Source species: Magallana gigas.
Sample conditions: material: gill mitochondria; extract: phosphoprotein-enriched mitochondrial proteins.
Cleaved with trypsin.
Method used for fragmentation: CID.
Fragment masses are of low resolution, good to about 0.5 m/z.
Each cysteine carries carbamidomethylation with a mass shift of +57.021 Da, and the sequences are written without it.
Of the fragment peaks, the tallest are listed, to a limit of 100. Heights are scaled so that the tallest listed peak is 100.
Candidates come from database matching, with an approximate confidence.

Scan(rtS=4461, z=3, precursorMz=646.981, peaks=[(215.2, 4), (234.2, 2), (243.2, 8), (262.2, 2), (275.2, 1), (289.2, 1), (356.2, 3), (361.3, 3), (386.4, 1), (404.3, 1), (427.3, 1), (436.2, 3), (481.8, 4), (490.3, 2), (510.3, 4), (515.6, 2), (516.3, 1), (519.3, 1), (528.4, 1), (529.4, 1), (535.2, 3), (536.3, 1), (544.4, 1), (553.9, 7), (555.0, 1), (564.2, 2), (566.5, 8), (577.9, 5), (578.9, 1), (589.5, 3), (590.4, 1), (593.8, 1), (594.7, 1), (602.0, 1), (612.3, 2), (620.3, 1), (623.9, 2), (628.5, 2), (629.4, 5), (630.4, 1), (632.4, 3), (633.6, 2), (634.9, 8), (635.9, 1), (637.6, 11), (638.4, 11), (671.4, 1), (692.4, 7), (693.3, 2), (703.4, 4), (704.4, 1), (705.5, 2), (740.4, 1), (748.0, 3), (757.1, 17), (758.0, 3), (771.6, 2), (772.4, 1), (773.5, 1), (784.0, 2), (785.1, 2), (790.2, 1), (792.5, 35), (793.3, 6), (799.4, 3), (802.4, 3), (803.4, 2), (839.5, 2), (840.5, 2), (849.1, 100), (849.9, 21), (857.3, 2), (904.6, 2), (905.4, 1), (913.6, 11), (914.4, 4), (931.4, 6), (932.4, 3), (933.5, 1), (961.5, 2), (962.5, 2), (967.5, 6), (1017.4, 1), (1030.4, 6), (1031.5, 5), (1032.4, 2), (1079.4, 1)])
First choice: IELAEDNPHNLEFNQR
Reliability: 99%
Mods: none | Formula: C83H127N25O29 | Calculated mass: 1937.9232 Da | Share of listed intensity explained: 49% | Bond coverage: 8 of 15 | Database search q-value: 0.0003 | Order not shown by the fragments: P8-H9, N10-R16
Peak labels: a2 215.2; b2 243.2; b3 356.2; b9^2+ 510.3; y9^2+ 577.9; y10^2+ 634.9; y11^2+ 692.4; y12^2+ 757.1; y13^2+ 792.5; y14^2+ 849.1; y15^2+ 913.6